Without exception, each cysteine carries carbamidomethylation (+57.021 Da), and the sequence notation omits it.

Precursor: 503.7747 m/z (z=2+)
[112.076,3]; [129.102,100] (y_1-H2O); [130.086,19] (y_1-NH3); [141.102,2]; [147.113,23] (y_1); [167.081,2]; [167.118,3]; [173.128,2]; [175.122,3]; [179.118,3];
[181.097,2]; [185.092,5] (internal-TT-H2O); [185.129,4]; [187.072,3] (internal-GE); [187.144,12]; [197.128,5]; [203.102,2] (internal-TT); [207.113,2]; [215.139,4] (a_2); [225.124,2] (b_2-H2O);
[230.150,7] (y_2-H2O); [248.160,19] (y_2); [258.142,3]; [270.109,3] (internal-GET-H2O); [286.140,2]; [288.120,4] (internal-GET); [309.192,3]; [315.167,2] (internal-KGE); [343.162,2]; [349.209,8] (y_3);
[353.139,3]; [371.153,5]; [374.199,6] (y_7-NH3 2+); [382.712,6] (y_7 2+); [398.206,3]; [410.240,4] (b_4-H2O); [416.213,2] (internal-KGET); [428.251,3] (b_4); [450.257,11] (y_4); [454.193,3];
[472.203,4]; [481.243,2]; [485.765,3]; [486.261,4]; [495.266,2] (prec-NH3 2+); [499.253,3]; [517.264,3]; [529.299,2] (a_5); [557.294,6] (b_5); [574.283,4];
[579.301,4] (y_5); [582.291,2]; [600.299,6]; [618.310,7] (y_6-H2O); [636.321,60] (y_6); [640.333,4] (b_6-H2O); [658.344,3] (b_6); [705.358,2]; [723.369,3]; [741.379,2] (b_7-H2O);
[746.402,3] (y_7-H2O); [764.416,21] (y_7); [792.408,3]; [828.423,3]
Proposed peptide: [Formyl]-TLKGETTTK
Reliability: fairly confident, 85%
Not ruled out: other (doubtful, 15%)
PTMs: formylation on the N-terminus
Elemental formula: C42H75N11O17
Bonds covered: 7 of 8
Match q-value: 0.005
Protein: Immunoglobulin G-binding protein G (spg, P06654)
Protein positions: 307-315
Species: Streptococcus sp.
Precursor neutral mass: 1005.535 Da
Order not fixed by the main ion series: T1-L2

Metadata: The material is from Homo sapiens. Recorded for this sample: strain: MCF-7; material: cells; health: breast cancer cell line; extract: anti-Flag affinity purification. Enzyme used for proteolysis: trypsin. MS instrument: Q Exactive | fragmentation: HCD.